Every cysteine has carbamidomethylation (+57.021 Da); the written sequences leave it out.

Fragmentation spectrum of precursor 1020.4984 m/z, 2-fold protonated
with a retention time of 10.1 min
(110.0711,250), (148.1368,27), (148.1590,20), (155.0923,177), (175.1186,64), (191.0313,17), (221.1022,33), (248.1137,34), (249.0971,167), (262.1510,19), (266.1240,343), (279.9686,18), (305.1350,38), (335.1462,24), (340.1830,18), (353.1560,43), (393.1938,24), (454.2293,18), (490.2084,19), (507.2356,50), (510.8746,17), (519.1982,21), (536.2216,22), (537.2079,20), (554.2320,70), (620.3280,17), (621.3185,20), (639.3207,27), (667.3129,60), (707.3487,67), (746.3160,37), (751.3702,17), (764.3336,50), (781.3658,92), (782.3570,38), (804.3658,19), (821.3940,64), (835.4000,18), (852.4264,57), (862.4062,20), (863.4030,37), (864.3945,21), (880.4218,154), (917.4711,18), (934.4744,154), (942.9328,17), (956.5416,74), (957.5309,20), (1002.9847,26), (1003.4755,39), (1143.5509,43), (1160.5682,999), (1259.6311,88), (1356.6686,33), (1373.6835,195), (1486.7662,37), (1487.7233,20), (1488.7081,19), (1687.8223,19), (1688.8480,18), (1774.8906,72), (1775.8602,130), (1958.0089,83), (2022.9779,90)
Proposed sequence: HQSSNLNVPELNSINMSR
Assignment confidence: firm, 99%
Formula: C83H138N28O30S
Monoisotopic mass: 2038.9854 Da
Explained intensity: 76%
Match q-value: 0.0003
Observed mass: 2038.982 Da
Residues whose order the peaks leave open: H1-Q2, S4-N5, P9-E10, S13-I14
Peak labels: 110.0711 immonium H, 175.1186 y1, 248.1137 b2-H2O, 249.0971 b2-NH3, 262.1510 y2, 266.1240 b2, 335.1462 b3-H2O, 353.1560 b3, 393.1938 y3, 454.2293 internal PELN, 490.2084 y4-NH3, 507.2356 y4, 536.2216 b5-H2O, 537.2079 b5-NH3, 554.2320 b5, 621.3185 y11-H2O^2+, 639.3207 a6, 667.3129 b6, 707.3487 y6, 764.3336 b7-NH3, 781.3658 b7, 804.3658 y7-NH3, 821.3940 y7, 852.4264 a8, 862.4062 b8-H2O, 863.4030 b8-NH3, 880.4218 b8, 934.4744 y8, 1143.5509 y10-NH3, 1160.5682 y10, 1259.6311 y11, 1356.6686 y12-NH3, 1373.6835 y12, 1486.7662 y13, 1687.8223 y15, 1774.8906 y16

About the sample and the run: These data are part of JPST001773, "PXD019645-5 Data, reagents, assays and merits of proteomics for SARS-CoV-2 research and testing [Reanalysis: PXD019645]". Enzyme: trypsin. Analysis was carried out on Orbitrap Fusion Lumos.